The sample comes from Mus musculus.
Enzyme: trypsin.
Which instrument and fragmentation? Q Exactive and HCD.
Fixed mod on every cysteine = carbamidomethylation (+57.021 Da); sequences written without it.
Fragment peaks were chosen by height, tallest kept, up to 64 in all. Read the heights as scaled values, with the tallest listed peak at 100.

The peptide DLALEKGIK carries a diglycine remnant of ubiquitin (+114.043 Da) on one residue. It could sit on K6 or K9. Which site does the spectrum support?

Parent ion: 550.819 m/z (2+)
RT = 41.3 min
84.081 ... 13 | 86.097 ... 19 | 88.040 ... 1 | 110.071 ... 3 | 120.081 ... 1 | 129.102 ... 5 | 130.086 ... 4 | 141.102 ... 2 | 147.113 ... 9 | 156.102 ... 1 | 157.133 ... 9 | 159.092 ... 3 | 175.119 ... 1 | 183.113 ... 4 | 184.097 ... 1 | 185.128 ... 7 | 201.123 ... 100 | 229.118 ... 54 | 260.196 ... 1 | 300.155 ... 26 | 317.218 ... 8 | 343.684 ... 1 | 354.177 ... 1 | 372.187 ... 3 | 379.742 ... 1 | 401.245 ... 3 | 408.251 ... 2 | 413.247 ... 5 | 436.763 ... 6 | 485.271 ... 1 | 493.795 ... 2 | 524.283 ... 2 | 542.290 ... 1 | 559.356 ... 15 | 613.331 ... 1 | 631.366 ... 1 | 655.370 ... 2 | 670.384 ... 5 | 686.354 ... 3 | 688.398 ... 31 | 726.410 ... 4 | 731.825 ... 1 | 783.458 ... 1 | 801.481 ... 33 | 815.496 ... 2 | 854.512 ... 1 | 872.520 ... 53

DLALEK(gg)GIK, with K6 as the site. It is K6, and not K9, that fits y1 at 147.113, y2 at 260.196 and y3 at 317.218.

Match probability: 0.99
Peaks accounted for:
imm. K-NH3 84.081
imm. L/I 86.097
a1 88.040
y1-H2O 129.102
y1-NH3 130.086
y1 147.113
internal LA-CO 157.133
internal LA 185.128
a2 201.123
b2 229.118
y2 260.196
b3 300.155
y3 317.218
internal EK(gg)-H2O 354.177
internal EK(gg) 372.187
y6++ 401.245
internal K(gg)GI 413.247
y7++ 436.763
internal LEK(gg) 485.271
internal LEK(gg)G 542.290
y4 559.356
y5-H2O 670.384
y5 688.398
y6 801.481
y7-H2O 854.512
y7 872.520